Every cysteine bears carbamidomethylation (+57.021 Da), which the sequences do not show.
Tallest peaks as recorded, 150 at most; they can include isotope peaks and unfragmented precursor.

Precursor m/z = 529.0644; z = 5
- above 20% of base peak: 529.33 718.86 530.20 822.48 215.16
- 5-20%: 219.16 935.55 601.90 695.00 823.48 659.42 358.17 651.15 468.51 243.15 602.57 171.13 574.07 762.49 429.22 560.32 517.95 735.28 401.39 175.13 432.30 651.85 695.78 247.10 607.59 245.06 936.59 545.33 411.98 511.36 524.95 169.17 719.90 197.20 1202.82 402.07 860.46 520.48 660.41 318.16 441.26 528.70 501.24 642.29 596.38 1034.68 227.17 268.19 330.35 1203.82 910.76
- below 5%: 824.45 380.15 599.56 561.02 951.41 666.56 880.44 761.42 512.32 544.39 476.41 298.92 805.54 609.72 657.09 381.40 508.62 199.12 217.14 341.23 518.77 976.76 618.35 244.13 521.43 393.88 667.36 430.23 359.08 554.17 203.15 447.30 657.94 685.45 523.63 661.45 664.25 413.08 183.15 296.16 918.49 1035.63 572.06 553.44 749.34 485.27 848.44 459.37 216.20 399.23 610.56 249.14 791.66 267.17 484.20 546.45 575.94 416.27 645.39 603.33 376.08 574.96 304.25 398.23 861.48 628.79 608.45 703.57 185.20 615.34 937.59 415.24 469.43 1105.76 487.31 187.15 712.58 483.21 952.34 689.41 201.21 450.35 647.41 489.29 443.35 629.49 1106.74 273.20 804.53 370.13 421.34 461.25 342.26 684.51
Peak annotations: y1 +R at 175.13, y2 +E at 304.25, y3 +K at 432.30, y4 +L at 545.33, y5 +N at 659.42, y6 +Y at 822.48, y7 +L at 935.55, y7++ at 468.51, y8 +V at 1034.68, y8++ at 517.95, y10++ +PA at 601.90, y11++ +E at 666.56, y12++ +H at 735.28, y13++ +L at 791.66, y16+++ +MTH at 651.15, y17+++ +M at 695.00, b2 +IE at 243.15, b3 +D at 358.17, b4 +M at 489.29, b5 +A at 560.32, y3-NH3 at 415.24, y7-NH3 at 918.49, a2 at 215.16, y15+++ or b16+++ at 607.59, b3 13C at 359.08, y4 13C at 546.45, y5 13C at 660.41, y6 13C at 823.48, y7 13C at 936.59, y8 13C at 1035.63
Candidates, best first:
#1 IEDMAMMTHLHEPAVLYNLKER (0.99)
Modified residues: none
Precursor mass error: -0.2 ppm
Matched intensity: 29%
Bonds covered: 17 of 21
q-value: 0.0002
Order taken from the database: I1-E2, M7-H9, P13-A14

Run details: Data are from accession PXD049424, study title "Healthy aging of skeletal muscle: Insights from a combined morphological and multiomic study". The sample is from Homo sapiens. Label-free proteomic profiling of healthy human skeletal muscle biopsies from two groups, to describe molecular differences in muscle under physiological conditions. The proteomes of the two groups were compared as part of a combined morphological, transcriptomic and proteomic study. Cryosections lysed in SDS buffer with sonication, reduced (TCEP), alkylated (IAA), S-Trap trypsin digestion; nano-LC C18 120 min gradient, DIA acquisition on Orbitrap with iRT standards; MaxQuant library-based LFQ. Sample details: material: skeletal muscle biopsy; clinical group: healthy (no neuromuscular disorder); extract: whole tissue protein lysate, tryptic digest. Proteins were subjected to digestion with trypsin. Acquisition: HCD on Orbitrap Fusion Lumos. Low-resolution MS/MS; allow 0.5 m/z on fragment masses.